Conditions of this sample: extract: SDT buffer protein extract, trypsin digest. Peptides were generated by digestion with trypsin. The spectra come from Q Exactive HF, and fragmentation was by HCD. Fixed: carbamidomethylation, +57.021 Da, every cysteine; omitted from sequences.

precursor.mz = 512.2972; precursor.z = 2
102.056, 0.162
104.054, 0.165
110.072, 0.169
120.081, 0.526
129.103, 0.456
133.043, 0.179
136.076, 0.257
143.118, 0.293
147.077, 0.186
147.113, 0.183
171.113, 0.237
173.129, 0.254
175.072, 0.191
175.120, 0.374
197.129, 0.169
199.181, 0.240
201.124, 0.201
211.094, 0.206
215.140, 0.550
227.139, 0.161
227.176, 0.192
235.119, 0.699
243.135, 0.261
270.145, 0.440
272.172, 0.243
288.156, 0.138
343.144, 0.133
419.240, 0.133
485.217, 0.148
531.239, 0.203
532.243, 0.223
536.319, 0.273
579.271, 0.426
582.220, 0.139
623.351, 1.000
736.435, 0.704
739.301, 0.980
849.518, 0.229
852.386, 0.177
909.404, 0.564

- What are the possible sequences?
  SSLLSTLFR (high)

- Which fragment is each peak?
  120.081 F immonium; 147.077 a2; 175.072 b2; 175.120 y1; 270.145 b3-H2O; 288.156 b3; 536.319 y4; 623.351 y5; 736.435 y6; 849.518 y7

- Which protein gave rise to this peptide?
  Multidrug resistance-associated protein 4-like isoform X1 (LOC116291563, A0A6P8HI35, Actinia tenebrosa), residues 1165 to 1173; the same sequence is also encoded elsewhere (other genes: 1).

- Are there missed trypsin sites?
  No, none.